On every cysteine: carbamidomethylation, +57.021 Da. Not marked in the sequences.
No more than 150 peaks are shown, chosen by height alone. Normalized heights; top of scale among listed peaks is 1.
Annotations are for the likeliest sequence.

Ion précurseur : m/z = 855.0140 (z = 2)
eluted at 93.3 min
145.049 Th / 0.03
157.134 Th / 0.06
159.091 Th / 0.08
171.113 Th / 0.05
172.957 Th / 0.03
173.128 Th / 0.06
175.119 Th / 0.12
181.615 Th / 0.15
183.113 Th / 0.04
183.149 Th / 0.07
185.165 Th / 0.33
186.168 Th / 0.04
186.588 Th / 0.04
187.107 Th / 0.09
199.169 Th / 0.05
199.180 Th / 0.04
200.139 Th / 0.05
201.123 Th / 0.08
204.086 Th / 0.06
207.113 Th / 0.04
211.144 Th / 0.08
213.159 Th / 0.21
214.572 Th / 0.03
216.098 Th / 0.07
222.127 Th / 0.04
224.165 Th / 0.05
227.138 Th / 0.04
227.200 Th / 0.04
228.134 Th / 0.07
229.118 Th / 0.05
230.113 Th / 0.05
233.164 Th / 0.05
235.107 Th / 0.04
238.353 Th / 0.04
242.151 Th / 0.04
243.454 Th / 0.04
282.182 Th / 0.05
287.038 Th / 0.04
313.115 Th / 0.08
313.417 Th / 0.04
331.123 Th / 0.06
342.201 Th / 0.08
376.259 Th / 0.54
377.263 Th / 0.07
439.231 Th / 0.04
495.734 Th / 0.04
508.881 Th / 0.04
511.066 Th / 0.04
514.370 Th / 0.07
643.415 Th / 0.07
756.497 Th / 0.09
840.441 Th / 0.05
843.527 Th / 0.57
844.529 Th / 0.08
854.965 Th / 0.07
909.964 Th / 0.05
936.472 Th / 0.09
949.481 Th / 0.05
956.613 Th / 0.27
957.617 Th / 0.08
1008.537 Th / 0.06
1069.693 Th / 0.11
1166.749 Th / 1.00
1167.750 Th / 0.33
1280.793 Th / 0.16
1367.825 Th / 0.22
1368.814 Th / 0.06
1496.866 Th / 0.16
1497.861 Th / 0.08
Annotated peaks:
internal-IS-CO 173.128
y1 175.119
internal-IS-H2O 183.113
internal-PL-CO 183.149
a2 185.165
a2 iso1 186.168
internal-IS 201.123
internal-PL 211.144
b2 213.159
internal-VE 229.118
internal-ESN-H2O 313.115
internal-ESN 331.123
b3 342.201
y4 514.370
y5 643.415
y6 756.497
y7 843.527
y7 iso1 844.529
y8 956.613
y8 iso1 957.617
y9 1069.693
y10 1166.749
y10 iso1 1167.750
y11 1280.793
y12 1367.825
y13 1496.866
y13 iso1 1497.861
ID: LVESNPLISIEILLR
Confidence: 99%
Molecular formula: C78H137N19O23; Calculated mass: 1708.0135 Da; Bond coverage: 11 of 14; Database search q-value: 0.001; Source protein: CCR4-NOT transcription complex subunit 11 (Not11, Q8MLP8); Cleavage: one end was not made by the enzyme; Order not shown by the fragments: L1-V2

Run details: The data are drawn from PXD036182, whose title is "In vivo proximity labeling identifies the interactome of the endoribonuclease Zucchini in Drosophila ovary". Organism of origin: Drosophila melanogaster. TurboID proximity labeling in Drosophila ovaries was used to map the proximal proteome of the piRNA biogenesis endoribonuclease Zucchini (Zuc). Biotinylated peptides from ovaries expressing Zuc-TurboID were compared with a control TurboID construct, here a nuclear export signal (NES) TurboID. Conditions of this sample: material: ovary; genotype: transgenic Zucchini-TurboID; treatment: bait: Zucchini-TurboID; extract: streptavidin-enriched biotinylated peptides. Enzyme: trypsin. Recorded with HCD fragmentation (instrument: Orbitrap Eclipse).